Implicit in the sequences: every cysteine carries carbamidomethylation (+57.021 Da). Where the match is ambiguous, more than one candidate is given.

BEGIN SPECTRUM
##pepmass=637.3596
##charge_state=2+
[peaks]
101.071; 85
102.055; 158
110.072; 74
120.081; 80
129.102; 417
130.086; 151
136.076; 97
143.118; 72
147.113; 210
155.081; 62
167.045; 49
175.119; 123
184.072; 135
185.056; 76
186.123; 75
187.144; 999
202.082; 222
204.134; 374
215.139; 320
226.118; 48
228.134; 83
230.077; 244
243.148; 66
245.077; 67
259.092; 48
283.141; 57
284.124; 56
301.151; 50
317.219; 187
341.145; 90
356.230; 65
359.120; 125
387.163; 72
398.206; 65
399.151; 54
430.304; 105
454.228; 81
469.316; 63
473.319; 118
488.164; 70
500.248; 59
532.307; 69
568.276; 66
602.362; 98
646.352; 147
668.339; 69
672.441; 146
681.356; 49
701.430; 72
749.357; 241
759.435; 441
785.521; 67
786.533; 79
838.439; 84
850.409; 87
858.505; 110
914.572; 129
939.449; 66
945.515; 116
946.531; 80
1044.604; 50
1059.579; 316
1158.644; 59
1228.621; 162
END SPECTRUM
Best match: TLNSVLNSNAIK
P(correct): 99%
Alternative assignments: none close
Calculated mass: 1272.7038 Da | Precursor error: +0.7 ppm | Cleavages seen: 6 of 11 | Protein's organism: Homo sapiens | Termini: one end was not made by the enzyme | Order not fixed by the main ion series: T1-L2, N3-S4, S8-I11
Marked peaks: {"147.11": "y1", "532.31": "y5", "646.35": "y6", "759.44": "y7", "858.51": "y8", "1059.58": "y10", "215.14": "b2", "129.10": "y1-H2O", "130.09": "y1-NH3", "398.21": "b4-H2O", "187.14": "a2", "283.14": "int(NSV-H2O)", "301.15": "int(NSV)", "387.16": "int(NSNA)"}

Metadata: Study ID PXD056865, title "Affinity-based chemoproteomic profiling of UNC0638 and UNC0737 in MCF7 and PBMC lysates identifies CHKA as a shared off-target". The sample was taken from Homo sapiens. Conditions of this sample: strain: MCF7; material: whole cell lysate; extract: affinity pull-down on immobilised UNC0965 (biotinylated UNC0638). Protein cleavage by trypsin. Spectra were acquired on Q Exactive. Charge deconvolution was applied to those fragments whose charge was readable.